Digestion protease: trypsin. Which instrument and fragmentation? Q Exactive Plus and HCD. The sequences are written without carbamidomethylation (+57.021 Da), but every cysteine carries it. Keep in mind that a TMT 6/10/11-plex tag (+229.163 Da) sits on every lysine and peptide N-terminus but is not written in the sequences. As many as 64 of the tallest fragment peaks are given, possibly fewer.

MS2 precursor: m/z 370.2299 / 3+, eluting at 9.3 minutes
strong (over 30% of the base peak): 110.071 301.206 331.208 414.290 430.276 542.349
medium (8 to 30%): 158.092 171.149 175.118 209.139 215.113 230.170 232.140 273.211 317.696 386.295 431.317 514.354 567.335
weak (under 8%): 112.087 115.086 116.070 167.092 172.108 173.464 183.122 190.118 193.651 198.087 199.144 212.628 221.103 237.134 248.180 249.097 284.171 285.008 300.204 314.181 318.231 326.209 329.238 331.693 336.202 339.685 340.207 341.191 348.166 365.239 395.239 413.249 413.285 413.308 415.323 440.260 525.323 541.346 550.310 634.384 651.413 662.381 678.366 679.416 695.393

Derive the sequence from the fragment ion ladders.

Taking the precursor at m/z 370.2299 with its charge of 3+, we get a neutral mass of 1107.668 Da.

Here is the y series, read from the C-terminus and starting from water plus a proton (19.018):
y1 175.118: +156.100 = R
y2 232.140: +57.022 = G
y3 331.208: +99.068 = V
y4 430.276: +99.068 = V
y5 567.335: +137.059 = H
y6 695.393: +128.058 = Q
Going from the last y ion to the whole peptide (MH+): 413.28 = a gap that fits A + L/I, after taking off the terminal +229.16 (order open)

Take a proton (1.007) as the start and read the b series from the N-terminus:
b1 301.206: +300.199 = A with the terminal +229.16
b2 414.290: +113.084 = L/I
b3 542.349: +128.059 = Q

The matching peptide is AIQHVVGR; 1107.672 Da is its calculated mass. The ladders do not distinguish L from I.

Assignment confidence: 0.99
Annotation: 110.071 (immonium H); 112.087 (immonium R-NH3); 158.092 (y1-NH3); 171.149 (internal VV-CO); 175.118 (y1); 199.144 (internal VV); 209.139 (internal HV-CO); 215.113 (y2-NH3); 230.170 (cleaved tag); 232.140 (y2); 237.134 (internal HV); 273.211 (a1); 284.171 (y5^2); 301.206 (b1); 314.181 (y3-NH3); 331.208 (y3); 331.693 (b4-NH3^2); 336.202 (internal HVV); 339.685 (y6-NH3^2); 340.207 (b4^2); 386.295 (a2); 413.249 (y4-NH3); 414.290 (b2); 430.276 (y4); 514.354 (a3); 525.323 (b3-NH3); 542.349 (b3); 550.310 (y5-NH3); 567.335 (y5); 662.381 (b4-NH3); 678.366 (y6-NH3); 695.393 (y6)